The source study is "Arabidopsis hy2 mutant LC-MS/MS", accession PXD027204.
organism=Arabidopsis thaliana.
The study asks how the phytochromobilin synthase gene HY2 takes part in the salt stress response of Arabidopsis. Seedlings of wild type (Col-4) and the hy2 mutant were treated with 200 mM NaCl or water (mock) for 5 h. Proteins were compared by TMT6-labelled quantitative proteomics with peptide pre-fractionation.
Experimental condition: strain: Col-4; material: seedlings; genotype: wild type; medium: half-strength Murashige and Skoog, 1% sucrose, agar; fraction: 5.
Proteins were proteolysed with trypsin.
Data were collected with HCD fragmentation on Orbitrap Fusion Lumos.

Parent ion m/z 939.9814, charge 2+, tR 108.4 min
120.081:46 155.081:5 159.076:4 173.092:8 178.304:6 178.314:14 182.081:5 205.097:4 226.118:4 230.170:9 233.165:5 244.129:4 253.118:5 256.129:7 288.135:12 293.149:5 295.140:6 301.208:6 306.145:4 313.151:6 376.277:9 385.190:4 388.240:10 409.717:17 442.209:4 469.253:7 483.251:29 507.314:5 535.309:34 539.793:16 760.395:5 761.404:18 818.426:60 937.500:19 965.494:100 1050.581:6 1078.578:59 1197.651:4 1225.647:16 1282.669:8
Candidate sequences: {"[+229.1629]-ASFPEGFLFGTATAAY": "confident, 99%"}
Theoretical neutral mass: 1877.9403 Da | Mass error: +4.3 ppm
Fragment matches: 965.49 is b7; 818.43 is b6; 1078.58 is b8; 120.08 is imm. F; 535.31 is b3; 937.50 is a7; 761.40 is b5; 1225.65 is b9; 388.24 is b2; 230.17 is tag ion; 173.09 is internal TA; 1282.67 is b10; 301.21 is b1; 1050.58 is a8; 253.12 is y2; 507.31 is a3; 182.08 is y1; 155.08 is internal TA-H2O; 244.13 is internal ATA; 205.10 is internal GF; 159.08 is internal GT; 226.12 is internal ATA-H2O; 1197.65 is a9; 306.15 is y3-H2O